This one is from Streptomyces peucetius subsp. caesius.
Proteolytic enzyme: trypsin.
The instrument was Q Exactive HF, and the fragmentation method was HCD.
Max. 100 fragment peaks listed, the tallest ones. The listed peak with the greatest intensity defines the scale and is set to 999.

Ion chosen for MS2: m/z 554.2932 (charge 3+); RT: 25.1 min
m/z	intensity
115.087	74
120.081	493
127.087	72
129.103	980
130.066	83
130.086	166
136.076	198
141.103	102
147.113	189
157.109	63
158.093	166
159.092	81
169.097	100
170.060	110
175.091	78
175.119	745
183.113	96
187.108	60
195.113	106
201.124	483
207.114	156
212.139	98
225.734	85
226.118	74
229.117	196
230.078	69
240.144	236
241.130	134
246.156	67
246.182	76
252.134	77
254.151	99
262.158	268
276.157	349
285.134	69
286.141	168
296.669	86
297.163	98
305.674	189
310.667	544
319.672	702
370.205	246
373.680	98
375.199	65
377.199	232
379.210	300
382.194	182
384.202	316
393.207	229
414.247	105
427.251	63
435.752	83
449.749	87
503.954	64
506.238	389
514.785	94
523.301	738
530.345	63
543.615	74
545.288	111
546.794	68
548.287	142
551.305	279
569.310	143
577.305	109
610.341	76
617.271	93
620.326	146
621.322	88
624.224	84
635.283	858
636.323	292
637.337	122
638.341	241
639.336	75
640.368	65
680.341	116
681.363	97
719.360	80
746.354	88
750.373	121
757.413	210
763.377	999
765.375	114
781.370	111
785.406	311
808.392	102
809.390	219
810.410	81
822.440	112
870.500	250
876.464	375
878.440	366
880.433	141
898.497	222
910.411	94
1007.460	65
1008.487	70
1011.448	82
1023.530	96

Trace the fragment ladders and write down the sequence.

Precursor m/z 554.2932 at 3+ works out to 1659.858 Da neutral mass.

The y series is read from the C-terminus and starts from water plus a proton (19.018):
y1 175.119: +156.101 = R
y2 246.156: +71.037 = A
y3 377.199: +131.043 = M
y4 506.238: +129.039 = E
y5 635.283: +129.045 = E
y6 763.377: +128.094 = K
y7 876.464: +113.087 = L/I
y8 1023.530: +147.066 = F
What is left from the last y ion to MH+: 637.34 = a gap of unknown composition

b series, read from the N-terminus, starting from a proton (1.007):
b? 414.247: +413.240 = a gap of unknown composition
b? 551.305: +137.058 = H
b? 638.341: +87.036 = S
b? 785.406: +147.065 = F
b? 898.497: +113.091 = L/I

From these steps alone: <gap 413.240>HSFLKEEMAR. L is written for L/I.

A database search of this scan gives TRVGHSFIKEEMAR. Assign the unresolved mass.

TRVG accounts for the 413.240 gap (calc. 413.239).
The peptide's calculated mass is 1659.852 Da.

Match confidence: 99%
Fragment matches: 175.119: y1, 246.156: y2, 377.199: y3, 506.238: y4, 635.283: y5, 763.377: y6, 382.194: y6^2, 876.464: y7, 1023.530: y8, 414.247: b4, 551.305: b5, 276.157: b5^2, 638.341: b6, 319.672: b6^2, 785.406: b7, 393.207: b7^2, 898.497: b8, 449.749: b8^2, 157.109: y1-18, 158.093: y1-17, 617.271: y5-18, 746.354: y6-17, 373.680: y6-17^2, 240.144: b2-18, 241.130: b2-17, 620.326: b6-18, 310.667: b6-18^2, 384.202: b7-18^2, 569.310: b10-18^2, 610.341: a6, 757.413: a7, 870.500: a8, 548.287: prec-18^3, 120.081: Imm-F